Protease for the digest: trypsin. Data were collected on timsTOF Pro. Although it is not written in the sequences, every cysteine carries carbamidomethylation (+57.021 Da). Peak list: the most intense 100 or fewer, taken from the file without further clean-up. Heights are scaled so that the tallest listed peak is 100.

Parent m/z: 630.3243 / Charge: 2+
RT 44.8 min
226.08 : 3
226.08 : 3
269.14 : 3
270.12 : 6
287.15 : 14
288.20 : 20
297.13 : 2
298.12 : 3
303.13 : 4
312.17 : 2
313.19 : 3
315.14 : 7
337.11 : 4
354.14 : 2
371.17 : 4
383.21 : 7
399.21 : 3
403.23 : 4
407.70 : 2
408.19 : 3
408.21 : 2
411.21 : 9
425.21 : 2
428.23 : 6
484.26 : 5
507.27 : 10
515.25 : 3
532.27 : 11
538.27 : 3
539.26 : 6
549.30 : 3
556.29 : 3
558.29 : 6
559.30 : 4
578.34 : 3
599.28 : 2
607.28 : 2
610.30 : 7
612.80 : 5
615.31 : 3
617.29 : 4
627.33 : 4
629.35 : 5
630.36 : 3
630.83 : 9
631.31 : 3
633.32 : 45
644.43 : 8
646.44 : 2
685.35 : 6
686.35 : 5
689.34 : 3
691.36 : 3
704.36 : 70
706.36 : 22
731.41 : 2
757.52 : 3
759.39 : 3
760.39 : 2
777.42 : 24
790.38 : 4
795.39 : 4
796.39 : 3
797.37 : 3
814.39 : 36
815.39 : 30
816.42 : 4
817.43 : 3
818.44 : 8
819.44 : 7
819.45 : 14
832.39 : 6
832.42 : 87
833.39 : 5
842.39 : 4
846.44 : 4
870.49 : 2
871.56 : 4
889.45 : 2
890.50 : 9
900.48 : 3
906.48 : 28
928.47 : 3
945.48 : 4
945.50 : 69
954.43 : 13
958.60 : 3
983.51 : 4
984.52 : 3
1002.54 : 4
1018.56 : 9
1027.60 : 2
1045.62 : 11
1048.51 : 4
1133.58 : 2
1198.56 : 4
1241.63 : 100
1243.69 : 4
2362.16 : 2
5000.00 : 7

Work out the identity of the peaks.
| m/z | ion |
|---|---|
| 288.20 | y2 |
| 403.23 | y3 |
| 532.27 | y4 |
| 633.32 | y5 |
| 704.36 | y6 |
| 832.42 | y7 |
| 945.50 | y8 |
| 315.14 | b2 |
| 428.23 | b3 |
| 556.29 | b4 |
| 627.33 | b5 |
| 515.25 | y4-17 |
| 615.31 | y5-18 |
| 407.70 | y7-18^2 |
| 408.19 | y7-17^2 |
| 928.47 | y8-17 |
| 297.13 | b2-18 |
| 298.12 | b2-17 |
| 411.21 | b3-17 |
| 538.27 | b4-18 |
| 539.26 | b4-17 |
| 610.30 | b5-17 |
| 954.43 | b8-18 |
| 287.15 | a2 |

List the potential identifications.
QWIQATEDLR
Confidence: 0.99
Not ruled out: nothing close

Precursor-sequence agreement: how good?
Expected m/z 630.3226; deviation +2.7 ppm.